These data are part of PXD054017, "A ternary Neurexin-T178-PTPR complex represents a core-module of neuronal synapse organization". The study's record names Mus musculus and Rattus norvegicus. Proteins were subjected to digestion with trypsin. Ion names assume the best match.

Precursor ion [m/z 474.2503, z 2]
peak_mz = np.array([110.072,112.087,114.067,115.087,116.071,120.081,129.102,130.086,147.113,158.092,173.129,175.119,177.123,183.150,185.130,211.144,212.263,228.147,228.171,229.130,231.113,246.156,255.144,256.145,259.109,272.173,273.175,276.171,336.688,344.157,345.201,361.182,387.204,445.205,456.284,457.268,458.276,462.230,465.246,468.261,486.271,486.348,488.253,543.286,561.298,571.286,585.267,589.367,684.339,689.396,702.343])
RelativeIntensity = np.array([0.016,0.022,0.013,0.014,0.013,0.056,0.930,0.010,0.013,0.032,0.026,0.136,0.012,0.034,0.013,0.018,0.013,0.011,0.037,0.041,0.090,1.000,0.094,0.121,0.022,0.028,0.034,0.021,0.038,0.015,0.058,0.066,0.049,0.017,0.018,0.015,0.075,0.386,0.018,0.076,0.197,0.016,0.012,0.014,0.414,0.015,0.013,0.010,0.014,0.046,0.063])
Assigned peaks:
175.119  y1+
246.156  y2+
361.182  y3+
462.230  y4+
561.298  y5+
689.396  y6+
345.201  y6++
259.109  b2+
387.204  b3+
486.271  b4+
702.343  b6+
158.092  y1-NH3+
228.147  y2-H2O+
229.130  y2-NH3+
344.157  y3-NH3+
445.205  y4-NH3+
543.286  y5-H2O+
336.688  y6-NH3++
468.261  b4-H2O+
684.339  b6-H2O+
231.113  a2+
458.276  a4+
465.246  prec-H2O++
228.171  internal KV
276.171  internal FK
112.087  immonium R-NH3
120.081  immonium F
Putative peptide: [Glu->pyro-Glu]-EFKVTDAR (prob. 0.75)
Precursor neutral mass: 946.486 Da